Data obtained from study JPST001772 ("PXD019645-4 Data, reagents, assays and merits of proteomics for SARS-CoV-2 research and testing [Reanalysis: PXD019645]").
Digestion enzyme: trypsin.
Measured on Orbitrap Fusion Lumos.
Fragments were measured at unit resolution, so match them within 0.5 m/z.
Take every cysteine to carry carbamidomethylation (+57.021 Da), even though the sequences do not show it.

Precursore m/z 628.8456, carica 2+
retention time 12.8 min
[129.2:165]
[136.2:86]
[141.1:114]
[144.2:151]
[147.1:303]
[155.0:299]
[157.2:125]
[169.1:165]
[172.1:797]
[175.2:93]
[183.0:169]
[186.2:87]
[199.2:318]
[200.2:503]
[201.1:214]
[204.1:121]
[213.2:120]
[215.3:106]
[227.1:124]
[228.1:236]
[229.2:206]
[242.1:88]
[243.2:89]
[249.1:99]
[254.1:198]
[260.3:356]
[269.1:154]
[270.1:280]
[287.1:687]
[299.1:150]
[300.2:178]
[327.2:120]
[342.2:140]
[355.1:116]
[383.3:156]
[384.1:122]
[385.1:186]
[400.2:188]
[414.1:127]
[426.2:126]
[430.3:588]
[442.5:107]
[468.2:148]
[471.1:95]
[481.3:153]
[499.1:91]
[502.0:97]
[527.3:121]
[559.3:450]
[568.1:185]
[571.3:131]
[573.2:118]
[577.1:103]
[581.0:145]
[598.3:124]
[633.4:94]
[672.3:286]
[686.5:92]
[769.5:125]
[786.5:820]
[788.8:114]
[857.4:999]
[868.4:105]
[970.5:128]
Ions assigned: y1 (147.1), y2 (260.3), y4 (430.3), y5 (559.3), y6 (672.3), y7 (786.5), y8 (857.4), y9 (970.5), b2 (172.1), b3 (287.1), b4 (400.2), b5 (471.1), y2-NH3 (243.2), b2-NH3 (155.0), b3-H2O (269.1), b3-NH3 (270.1), a2 (144.2)
Call: NGDLANIEGILK
Match confidence: 0.99
PTMs: none
Elemental formula: C54H93N15O19
Monoisotopic mass: 1255.6772 Da
Precursor error: -0.5 ppm
Explained intensity: 49%
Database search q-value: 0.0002
Measured neutral mass: 1255.677 Da
Order not fixed by the main ion series: N1-G2, G9-I10